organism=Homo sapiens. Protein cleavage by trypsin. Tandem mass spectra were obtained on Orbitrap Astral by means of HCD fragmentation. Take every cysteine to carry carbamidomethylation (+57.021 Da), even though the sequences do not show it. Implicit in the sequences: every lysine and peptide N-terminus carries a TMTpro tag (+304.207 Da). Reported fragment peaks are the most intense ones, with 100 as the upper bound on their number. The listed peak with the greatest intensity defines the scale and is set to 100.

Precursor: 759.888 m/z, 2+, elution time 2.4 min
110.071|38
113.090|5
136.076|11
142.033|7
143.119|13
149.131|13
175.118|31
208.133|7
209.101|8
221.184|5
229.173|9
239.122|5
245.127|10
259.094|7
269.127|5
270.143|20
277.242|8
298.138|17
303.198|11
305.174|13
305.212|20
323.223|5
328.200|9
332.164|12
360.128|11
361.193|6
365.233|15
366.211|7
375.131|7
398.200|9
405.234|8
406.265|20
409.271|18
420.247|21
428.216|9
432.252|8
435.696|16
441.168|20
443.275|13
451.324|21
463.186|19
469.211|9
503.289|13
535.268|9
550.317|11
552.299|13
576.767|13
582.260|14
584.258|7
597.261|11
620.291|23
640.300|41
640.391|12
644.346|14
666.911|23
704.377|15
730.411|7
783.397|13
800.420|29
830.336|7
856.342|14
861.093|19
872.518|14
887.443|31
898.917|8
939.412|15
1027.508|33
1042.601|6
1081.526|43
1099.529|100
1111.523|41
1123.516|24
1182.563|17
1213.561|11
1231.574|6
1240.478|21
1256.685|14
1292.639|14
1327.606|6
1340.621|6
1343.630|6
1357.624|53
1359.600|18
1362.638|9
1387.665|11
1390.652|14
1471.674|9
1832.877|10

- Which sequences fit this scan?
  DPDSPAEASGLR
Certainty: confident

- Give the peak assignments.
  175.118: y1
432.252: y4
503.289: y5
800.420: y8
1099.529: y11
420.247: b1
887.443: b6
1231.574: b10
328.200: y3-NH3
783.397: y8-NH3
1081.526: y11-H2O
1213.561: b10-H2O
298.138: internal-PAE
305.212: tag ion

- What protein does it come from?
  Na(+)/H(+) exchange regulatory cofactor NHE-RF1 (NHERF1, O14745), residues 183 to 194.

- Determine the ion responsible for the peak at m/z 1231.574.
  The annotation at m/z 1231.574 is b10, which stands for the first 10 residues (DPDSPAEASG), charge 1+.

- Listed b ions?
  b1, b6 and b10.

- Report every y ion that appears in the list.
  y1, y4, y5, y8 and y11.